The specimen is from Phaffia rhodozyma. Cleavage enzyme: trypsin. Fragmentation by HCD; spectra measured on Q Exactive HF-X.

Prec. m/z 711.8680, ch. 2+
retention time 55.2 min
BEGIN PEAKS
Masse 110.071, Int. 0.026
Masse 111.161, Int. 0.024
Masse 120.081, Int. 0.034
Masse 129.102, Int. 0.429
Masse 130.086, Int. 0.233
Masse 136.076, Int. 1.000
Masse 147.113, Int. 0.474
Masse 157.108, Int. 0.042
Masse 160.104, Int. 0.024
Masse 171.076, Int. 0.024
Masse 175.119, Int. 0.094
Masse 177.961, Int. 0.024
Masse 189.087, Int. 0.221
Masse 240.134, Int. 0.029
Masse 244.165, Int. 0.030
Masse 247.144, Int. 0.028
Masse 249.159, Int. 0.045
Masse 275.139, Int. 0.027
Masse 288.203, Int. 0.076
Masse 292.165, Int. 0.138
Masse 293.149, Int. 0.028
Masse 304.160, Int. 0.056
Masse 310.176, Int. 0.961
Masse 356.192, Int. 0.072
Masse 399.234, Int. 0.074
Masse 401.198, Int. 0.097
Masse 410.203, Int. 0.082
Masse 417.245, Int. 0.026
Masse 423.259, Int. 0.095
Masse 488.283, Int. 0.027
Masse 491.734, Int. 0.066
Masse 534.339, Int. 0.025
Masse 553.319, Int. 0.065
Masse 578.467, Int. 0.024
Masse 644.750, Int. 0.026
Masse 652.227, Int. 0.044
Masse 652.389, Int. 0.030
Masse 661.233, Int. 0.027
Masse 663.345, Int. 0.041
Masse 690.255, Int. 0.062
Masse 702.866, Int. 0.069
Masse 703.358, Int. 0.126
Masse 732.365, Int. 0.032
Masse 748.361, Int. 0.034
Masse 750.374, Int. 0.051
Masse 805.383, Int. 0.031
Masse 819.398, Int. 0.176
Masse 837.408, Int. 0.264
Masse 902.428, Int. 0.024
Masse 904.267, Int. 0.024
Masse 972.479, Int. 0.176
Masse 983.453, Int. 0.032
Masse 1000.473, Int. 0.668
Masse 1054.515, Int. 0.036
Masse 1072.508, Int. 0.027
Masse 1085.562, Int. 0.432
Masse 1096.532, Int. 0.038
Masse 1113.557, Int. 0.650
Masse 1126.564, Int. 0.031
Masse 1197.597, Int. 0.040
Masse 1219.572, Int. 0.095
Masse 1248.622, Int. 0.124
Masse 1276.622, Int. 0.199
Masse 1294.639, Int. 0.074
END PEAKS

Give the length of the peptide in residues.
A total of 11 residues.

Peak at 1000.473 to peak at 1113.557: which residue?
Peak-to-peak difference 113.084; matches leucine or isoleucine (L/I), residue mass 113.084.

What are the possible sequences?
RIETYSSYIYK
Estimated confidence: very high

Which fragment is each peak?
129.102 is y1-H2O | 130.086 is y1-NH3 | 136.076 is imm Y | 147.113 is y1 | 292.165 is y2-H2O | 293.149 is y2-NH3 | 310.176 is y2 | 399.234 is b3 | 410.203 is b7-H2O^2+ | 423.259 is y3 | 491.734 is b8-H2O^2+ | 663.345 is b5 | 702.866 is p-H2O^2+ | 703.358 is p-NH3^2+ | 732.365 is b6-H2O | 750.374 is b6 | 819.398 is b7-H2O | 837.408 is b7 | 972.479 is a8 | 983.453 is b8-NH3 | 1000.473 is b8 | 1085.562 is a9 | 1096.532 is b9-NH3 | 1113.557 is b9 | 1248.622 is y10-H2O | 1276.622 is b10